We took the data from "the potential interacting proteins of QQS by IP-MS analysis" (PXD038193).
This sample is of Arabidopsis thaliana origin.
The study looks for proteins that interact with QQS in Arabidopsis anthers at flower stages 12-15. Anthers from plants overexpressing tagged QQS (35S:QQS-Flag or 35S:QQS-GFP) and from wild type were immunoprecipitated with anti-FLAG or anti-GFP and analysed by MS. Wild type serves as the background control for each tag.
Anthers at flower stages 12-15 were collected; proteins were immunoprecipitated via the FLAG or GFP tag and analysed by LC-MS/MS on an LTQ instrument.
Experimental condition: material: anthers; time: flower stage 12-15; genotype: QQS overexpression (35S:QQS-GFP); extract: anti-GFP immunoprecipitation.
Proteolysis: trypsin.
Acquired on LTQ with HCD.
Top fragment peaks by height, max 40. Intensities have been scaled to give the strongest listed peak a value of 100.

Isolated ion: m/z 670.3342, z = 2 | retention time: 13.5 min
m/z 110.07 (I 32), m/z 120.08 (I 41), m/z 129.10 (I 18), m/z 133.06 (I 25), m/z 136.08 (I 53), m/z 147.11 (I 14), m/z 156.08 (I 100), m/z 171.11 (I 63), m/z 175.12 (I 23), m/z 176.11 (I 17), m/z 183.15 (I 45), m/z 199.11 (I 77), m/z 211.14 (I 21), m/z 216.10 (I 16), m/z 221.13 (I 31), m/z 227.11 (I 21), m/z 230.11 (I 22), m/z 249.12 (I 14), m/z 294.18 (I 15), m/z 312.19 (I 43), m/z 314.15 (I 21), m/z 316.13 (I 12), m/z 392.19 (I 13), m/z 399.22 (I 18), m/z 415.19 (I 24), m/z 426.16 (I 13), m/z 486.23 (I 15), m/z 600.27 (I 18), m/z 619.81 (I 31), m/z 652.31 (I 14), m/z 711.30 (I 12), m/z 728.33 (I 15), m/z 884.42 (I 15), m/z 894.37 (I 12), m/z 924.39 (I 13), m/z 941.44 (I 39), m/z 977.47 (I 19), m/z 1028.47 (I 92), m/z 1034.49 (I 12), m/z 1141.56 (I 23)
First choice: TPISGGVQNATSAH
ID confidence: 99%
Mods: none; Elemental formula: C55H90N18O21; Calculated monoisotopic mass: 1338.6528 Da; Precursor mass error: +0.8 ppm; Cleavages seen: 12 of 13; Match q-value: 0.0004; Observed mass: 1338.654 Da; Cleavage: one end was not made by the enzyme; Residues whose order the peaks leave open: G6-V7
Fragment annotation:
m/z 110.07 (I 32) [imm. H], m/z 120.08 (I 41) [unassigned], m/z 129.10 (I 18) [unassigned], m/z 133.06 (I 25) [unassigned], m/z 136.08 (I 53) [unassigned], m/z 147.11 (I 14) [unassigned], m/z 156.08 (I 100) [y1], m/z 171.11 (I 63) [a2], m/z 175.12 (I 23) [unassigned], m/z 176.11 (I 17) [unassigned], m/z 183.15 (I 45) [internal PI-CO], m/z 199.11 (I 77) [b2], m/z 211.14 (I 21) [internal PI], m/z 216.10 (I 16) [unassigned], m/z 221.13 (I 31) [unassigned], m/z 227.11 (I 21) [y2], m/z 230.11 (I 22) [unassigned], m/z 249.12 (I 14) [unassigned], m/z 294.18 (I 15) [b3-H2O], m/z 312.19 (I 43) [b3], m/z 314.15 (I 21) [y3], m/z 316.13 (I 12) [unassigned], m/z 392.19 (I 13) [unassigned], m/z 399.22 (I 18) [b4], m/z 415.19 (I 24) [y4], m/z 426.16 (I 13) [unassigned], m/z 486.23 (I 15) [y5], m/z 600.27 (I 18) [y6], m/z 619.81 (I 31) [y13^2+], m/z 652.31 (I 14) [unassigned], m/z 711.30 (I 12) [y7-NH3], m/z 728.33 (I 15) [y7], m/z 884.42 (I 15) [y9], m/z 894.37 (I 12) [unassigned], m/z 924.39 (I 13) [unassigned], m/z 941.44 (I 39) [y10], m/z 977.47 (I 19) [unassigned], m/z 1028.47 (I 92) [y11], m/z 1034.49 (I 12) [unassigned], m/z 1141.56 (I 23) [y12]